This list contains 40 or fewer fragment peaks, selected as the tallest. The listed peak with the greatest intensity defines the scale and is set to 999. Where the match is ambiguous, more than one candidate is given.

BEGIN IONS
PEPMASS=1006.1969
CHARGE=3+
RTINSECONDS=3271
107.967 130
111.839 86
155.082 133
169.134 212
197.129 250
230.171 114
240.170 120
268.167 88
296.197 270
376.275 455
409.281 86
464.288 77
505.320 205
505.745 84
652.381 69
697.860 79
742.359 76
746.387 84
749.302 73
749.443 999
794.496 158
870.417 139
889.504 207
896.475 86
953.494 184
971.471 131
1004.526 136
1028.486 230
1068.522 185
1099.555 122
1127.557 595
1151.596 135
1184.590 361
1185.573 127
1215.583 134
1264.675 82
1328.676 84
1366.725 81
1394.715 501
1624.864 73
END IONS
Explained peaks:
376.275,y1+
505.320,y2+
652.381,y3+
749.443,y4+
896.475,y5+
953.494,y6+
742.359,b4+
870.417,b5+
971.471,b6+
1028.486,b7+
1127.557,b8+
1184.590,b9+
1394.715,b11+
889.504,y6-CH4SO+
1099.555,a8+
1366.725,a11+
155.082,int(GP)
169.134,int(PV-CO)
197.129,int(PV)
268.167,int(GPL)
296.197,int(PVV)
409.281,int(LPVV)
230.171,tag ion
Best match: [TMT6plex]-GYYEQTGVGPLPVVLFNGM[Oxidation]PFEK[TMT6plex]
Posterior probability: 0.90
PTMs: a TMT 6/10/11-plex tag on the N-terminus, oxidation on M19 and a TMT 6/10/11-plex tag on K23 | Chemical formula: C136[13C]8H216N28[15N]2O38S | Theoretical neutral mass: 3015.5822 Da | Intensity explained: 75% | Bond coverage: 13 of 22 | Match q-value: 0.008 | Neutral mass: 3015.569 Da

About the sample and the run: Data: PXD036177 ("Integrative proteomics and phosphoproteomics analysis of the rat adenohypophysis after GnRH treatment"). Source organism: Rattus norvegicus. Sample conditions: material: adenohypophysis; multiplexed conditions: negative control and GnRH (gonadorelin) treated. Proteins were cut into peptides with trypsin. For these measurements the instrument was Q Exactive HF and fragmentation was done by HCD.